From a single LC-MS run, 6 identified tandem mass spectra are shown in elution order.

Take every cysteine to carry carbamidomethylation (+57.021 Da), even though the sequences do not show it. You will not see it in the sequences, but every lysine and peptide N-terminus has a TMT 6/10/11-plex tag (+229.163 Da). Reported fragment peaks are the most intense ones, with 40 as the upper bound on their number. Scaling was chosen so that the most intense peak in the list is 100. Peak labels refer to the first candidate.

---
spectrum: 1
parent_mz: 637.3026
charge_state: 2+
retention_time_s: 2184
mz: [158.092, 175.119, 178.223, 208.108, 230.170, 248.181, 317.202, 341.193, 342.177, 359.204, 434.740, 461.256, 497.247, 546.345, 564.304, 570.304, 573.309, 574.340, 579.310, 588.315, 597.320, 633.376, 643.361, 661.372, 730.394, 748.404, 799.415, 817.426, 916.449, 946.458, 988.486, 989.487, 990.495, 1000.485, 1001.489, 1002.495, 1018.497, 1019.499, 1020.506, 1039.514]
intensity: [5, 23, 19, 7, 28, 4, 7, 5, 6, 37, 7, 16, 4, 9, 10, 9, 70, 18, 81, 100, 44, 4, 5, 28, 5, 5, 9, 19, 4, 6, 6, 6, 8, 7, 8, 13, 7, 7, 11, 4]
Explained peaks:
175.119: y1 +R
359.204: y3 +PS
317.202: b1 +S
461.256: b3 +GS
574.340: b4 +I
661.372: b5 +S
748.404: b6 +S
158.092: y1-NH3
341.193: y3-H2O
342.177: y3-NH3
643.361: b5-H2O
730.394: b6-H2O
817.426: b7-H3PO4
546.345: a4
633.376: a5
588.315: precursor-H3PO4++
230.170: tag ion
Potential peptides:
1. SGSISSS[+79.9663]PSR (very high, 98%)
Elemental formula: C45[13C]4H86N14[15N]O22P
Order taken from the database: G2-S3, P8-S9

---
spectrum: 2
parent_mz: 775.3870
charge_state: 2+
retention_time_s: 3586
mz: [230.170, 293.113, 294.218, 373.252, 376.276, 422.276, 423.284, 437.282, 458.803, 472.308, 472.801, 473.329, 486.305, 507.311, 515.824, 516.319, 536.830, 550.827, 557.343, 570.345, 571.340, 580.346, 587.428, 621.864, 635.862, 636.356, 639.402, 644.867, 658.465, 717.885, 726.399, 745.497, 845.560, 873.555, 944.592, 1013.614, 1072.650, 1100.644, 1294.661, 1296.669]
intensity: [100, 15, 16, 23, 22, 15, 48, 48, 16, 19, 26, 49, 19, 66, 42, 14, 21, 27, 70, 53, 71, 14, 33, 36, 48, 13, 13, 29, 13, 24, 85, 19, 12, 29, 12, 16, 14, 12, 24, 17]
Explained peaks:
587.428: b1 +K
658.465: b2 +A
745.497: b3 +S
873.555: b4 +Q
437.282: b4++
944.592: b5 +A
472.801: b5++
293.113: y2-H2O
1013.614: b6-H3PO4
507.311: b6-H3PO4++
571.340: b7-H3PO4++
635.862: b8-H3PO4++
845.560: a4
726.399: precursor-H3PO4++
230.170: tag ion
Potential peptides:
1. KASQAS[+79.9663]QEY (very high, 98%)
Elemental formula: C58[13C]8H107N14[15N]2O24P
Order taken from the database: S6-Y9

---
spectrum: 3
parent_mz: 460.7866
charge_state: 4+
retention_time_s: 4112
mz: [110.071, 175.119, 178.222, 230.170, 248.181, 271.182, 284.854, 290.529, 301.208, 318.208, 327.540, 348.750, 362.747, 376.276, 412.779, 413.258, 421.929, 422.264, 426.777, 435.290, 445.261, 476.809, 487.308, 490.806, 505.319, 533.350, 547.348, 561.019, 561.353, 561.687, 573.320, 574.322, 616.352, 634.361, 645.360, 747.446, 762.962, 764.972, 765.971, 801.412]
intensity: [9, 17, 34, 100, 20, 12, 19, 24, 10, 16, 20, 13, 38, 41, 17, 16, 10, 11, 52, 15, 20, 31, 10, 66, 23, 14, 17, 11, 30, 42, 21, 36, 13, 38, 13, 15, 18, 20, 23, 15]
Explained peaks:
376.276: y1 +K
505.319: y2 +E
634.361: y3 +E
747.446: y4 +L
362.747: b2++ +KH
426.777: b3++ +Q
284.854: b3+++
490.806: b4++ +Q
327.540: b4+++
547.348: b5++ +L
487.308: y2-H2O
616.352: y3-H2O
110.071: immonium H
230.170: tag ion
Potential peptides:
1. KHQQLLEEK (very high, 99%)
Elemental formula: C74[13C]12H145N18[15N]3O22
Order taken from the database: K1-H2

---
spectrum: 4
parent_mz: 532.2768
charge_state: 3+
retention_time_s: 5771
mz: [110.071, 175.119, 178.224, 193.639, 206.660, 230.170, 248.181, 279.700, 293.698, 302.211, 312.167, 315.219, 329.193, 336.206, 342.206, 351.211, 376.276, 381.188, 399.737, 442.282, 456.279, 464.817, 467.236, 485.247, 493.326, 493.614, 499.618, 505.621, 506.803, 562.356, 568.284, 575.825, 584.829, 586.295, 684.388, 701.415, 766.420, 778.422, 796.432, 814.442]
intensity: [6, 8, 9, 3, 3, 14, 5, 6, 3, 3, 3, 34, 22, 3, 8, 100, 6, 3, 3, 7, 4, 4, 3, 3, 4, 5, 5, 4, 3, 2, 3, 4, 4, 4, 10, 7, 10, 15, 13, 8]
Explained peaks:
175.119: y1 +R
329.193: y3 +PG
193.639: b1++ +R
293.698: b3++ +IS
701.415: b4 +D
351.211: b4++
399.737: b5++ +P
456.279: b6++ +L
506.803: b7++ +T
312.167: y3-NH3
485.247: y5-H3PO4
586.295: y6-H3PO4
796.432: y8-H3PO4
684.388: b4-NH3
342.206: b4-H2O++
584.829: b9-H3PO4++
499.618: precursor-H3PO4+++
230.170: tag ion
Potential peptides:
1. RISDPLTSS[+79.9663]PGR (high, 85%)
2. RISDPLTS[+79.9663]SPGR (very low, 10%)
Too few site-determining ions to place the modification firmly.
Elemental formula: C61[13C]4H113N19[15N]O24P
Order taken from the database: I2-S3, S8-S9, P10-G11

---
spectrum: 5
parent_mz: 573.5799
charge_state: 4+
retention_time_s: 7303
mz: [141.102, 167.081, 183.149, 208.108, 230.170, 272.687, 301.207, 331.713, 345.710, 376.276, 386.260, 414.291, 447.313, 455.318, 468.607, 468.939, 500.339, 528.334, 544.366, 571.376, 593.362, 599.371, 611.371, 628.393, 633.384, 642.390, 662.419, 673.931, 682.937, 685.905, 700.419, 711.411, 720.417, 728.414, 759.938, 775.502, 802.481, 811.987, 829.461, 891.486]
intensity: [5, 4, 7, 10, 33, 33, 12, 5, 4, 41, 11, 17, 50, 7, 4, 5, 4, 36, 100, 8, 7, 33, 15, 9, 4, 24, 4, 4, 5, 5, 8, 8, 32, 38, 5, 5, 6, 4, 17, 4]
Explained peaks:
376.276: y1 +K
447.313: y2 +A
544.366: y3 +P
272.687: y3++
301.207: b1 +A
414.291: b2 +L
528.334: b3 +N
599.371: b4 +A
728.414: b5 +E
829.461: b6 +T
642.390: b8++ +PK
685.905: b9++ +S
682.937: y9-H3PO4++
633.384: b8-H2O++
720.417: b10-H3PO4++
500.339: a3
571.376: a4
700.419: a5
455.318: internal PK
230.170: tag ion
Potential peptides:
1. ALNAETPKSS[+79.9663]PLPAK (high, 95%)
Elemental formula: C91[13C]12H175N21[15N]3O31P
Order taken from the database: P7-K8, S10-L12

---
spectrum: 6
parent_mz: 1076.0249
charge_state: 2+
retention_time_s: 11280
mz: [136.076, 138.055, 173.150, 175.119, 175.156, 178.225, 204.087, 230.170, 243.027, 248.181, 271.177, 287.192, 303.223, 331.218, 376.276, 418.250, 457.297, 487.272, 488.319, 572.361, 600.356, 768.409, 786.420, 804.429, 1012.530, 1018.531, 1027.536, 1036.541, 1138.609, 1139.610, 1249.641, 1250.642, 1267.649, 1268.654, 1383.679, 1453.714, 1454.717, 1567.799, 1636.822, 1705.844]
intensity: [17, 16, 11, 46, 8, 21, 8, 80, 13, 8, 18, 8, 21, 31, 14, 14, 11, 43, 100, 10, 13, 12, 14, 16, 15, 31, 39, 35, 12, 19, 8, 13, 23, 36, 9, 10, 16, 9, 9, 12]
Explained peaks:
175.119: y1 +R
488.319: y4 +SIL
1138.609: y10
1267.649: y11 +E
1453.714: y13 +AD
331.218: b1 +T
418.250: b2 +S
271.177: y2-NH3
1249.641: y11-H2O
487.272: b3-H3PO4
600.356: b4-H3PO4
786.420: b6-H3PO4
303.223: a1
136.076: immonium Y
230.170: tag ion
1454.717: y13 13C
Potential peptides:
1. TSS[+79.9663]IADEGTYTLDSILR (very high, 98%)
Elemental formula: C86[13C]4H149N21[15N]O36P
Order taken from the database: S3-I4, A5-D6, G8-D13, S14-L16

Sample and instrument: The sample derives from Mus musculus. Experimental condition: strain: mouse embryonic fibroblasts; material: cells; medium: 25 mM glucose medium; extract: Fe-NTA phosphopeptide enrichment; mixed genotypes: IRE1 knockout and IRE1 knockout with IRE1-HA re-expression. The digestion used trypsin. MS/MS on Orbitrap Fusion Lumos, fragmentation by HCD.